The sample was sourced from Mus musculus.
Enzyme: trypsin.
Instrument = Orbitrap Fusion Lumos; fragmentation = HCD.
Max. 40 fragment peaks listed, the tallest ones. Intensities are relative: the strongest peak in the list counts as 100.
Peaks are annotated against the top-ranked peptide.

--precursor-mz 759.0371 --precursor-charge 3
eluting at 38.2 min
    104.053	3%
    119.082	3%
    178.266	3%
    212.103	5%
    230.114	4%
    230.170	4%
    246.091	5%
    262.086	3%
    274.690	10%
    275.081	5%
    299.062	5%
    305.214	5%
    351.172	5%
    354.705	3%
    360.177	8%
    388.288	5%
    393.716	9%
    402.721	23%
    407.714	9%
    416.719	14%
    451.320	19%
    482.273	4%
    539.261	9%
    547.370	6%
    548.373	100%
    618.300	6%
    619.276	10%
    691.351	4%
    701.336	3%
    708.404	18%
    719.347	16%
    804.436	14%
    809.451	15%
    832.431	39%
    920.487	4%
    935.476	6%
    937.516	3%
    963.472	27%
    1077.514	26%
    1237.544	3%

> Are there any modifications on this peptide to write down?
Yes, the peptide carries a TMTpro tag on the N-terminus, carbamidomethylation on C1, oxidation on H2, carbamidomethylation on C7, carbamidomethylation on C11 and a TMTpro tag on K13.

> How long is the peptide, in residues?
A total of 13 residues.

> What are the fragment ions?
451.320: y1 +K[TMTpro]; 548.373: y2 +P; 274.690: y2 2+; 708.404: y3 +C[Carbamidomethyl]; 354.705: y3 2+; 809.451: y4 +T; 937.516: y5 +Q; 618.300: b2 +[TMTpro]-C[Carbamidomethyl]H[Oxidation]; 719.347: b3 +T; 360.177: b3 2+; 832.431: b4 +I; 416.719: b4 2+; 963.472: b5 +M; 1077.514: b6 +N; 539.261: b6 2+; 1237.544: b7 +C[Carbamidomethyl]; 619.276: b7 2+; 920.487: y5-NH3; 701.336: b3-H2O; 351.172: b3-H2O 2+; 407.714: b4-H2O 2+; 691.351: a3; 804.436: a4; 935.476: a5; 212.103: TQ-H2O internal; 230.114: TQ internal; 246.091: MN internal; 262.086: C[Carbamidomethyl]T internal; 275.081: NC[Carbamidomethyl] internal; 104.053: imm. M; 305.214: cleaved tag

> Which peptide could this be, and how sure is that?
- [TMTpro]-C[Carbamidomethyl]H[Oxidation]TIMNC[Carbamidomethyl]TQTC[Carbamidomethyl]PK[TMTpro], near certain